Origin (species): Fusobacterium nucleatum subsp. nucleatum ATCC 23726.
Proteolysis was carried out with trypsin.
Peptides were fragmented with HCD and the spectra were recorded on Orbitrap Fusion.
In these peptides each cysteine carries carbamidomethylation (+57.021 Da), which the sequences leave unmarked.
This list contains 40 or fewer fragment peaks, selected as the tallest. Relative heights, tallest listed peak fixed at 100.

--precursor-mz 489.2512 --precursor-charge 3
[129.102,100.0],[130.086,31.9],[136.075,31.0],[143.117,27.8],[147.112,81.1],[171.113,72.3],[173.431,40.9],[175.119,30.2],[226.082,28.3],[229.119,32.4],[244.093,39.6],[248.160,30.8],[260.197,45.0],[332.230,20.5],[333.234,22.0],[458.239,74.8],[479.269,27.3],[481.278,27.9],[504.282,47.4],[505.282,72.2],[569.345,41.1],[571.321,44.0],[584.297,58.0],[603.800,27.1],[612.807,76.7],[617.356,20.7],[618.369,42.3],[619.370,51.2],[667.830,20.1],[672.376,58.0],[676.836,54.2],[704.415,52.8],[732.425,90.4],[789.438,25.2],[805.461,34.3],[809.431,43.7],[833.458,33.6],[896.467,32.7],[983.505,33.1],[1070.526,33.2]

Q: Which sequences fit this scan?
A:
1. IGAGPSSSHTIGPER, probability 0.99

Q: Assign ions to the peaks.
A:
143.117  a2
171.113  b2
175.119  y1
458.239  y4
571.321  y5
584.297  y11^2+
603.800  y12-18^2+
612.807  y12^2+
667.830  y14-18^2+
672.376  y6
676.836  y14^2+
809.431  y7
896.467  y8
983.505  y9
1070.526  y10

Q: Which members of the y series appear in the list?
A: y1, y4, y5, y6, y7, y8, y9, y10, y11, y12 and y14.

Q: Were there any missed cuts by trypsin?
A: No, none.

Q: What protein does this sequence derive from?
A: L-serine ammonia-lyase (sdaA, D5RCJ4), residues 10 to 24.